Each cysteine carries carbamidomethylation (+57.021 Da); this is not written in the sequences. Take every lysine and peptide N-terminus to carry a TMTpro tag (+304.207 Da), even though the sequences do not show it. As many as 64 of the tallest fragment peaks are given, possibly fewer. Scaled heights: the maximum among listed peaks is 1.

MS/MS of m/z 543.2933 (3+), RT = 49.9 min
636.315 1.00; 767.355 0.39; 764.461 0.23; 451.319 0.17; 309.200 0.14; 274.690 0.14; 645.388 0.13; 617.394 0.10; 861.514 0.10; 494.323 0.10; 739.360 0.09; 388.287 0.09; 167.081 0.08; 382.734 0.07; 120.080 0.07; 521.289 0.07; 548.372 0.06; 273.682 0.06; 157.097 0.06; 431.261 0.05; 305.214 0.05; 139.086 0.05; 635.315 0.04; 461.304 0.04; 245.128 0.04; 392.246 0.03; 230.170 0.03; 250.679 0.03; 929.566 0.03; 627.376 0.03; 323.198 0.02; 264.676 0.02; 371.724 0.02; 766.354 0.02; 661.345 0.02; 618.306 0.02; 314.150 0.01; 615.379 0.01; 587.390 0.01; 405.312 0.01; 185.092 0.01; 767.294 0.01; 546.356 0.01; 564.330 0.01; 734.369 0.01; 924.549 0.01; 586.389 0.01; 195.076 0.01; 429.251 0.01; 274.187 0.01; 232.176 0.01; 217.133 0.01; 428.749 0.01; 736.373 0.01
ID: SEDMPFS[Dehydrated]PK
Assignment confidence: fairly high, 90%
Backbone bonds with an ion: 8 of 8; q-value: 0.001; Organism: Homo sapiens; Measured neutral mass: 1626.858 Da; Stretches of unproven order: none
Identified fragments:
Imm-F	120.08
internal S[Dehydrated]P-CO	139.09
internal S[Dehydrated]P	167.08
internal PF-CO	217.13
internal PF	245.13
y2^2	274.69
whole tag	305.21
y3^2	309.20
internal PFS[Dehydrated]	314.15
y4^2	382.73
b1	392.25
y5^2	431.26
y1	451.32
b2	521.29
y2	548.37
y3	617.39
b3-H2O	618.31
b3	636.32
a4	739.36
y4	764.46
b4	767.36
y5	861.51

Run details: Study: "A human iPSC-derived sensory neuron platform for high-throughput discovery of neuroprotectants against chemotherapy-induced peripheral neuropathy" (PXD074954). The biological material was derived from Homo sapiens. Sample conditions: run type: fraction series; extract: Fe-NTA phosphopeptide enrichment; fraction: 4. Proteolysis: trypsin. Instrument used: Orbitrap Ascend. Fragmentation used: HCD.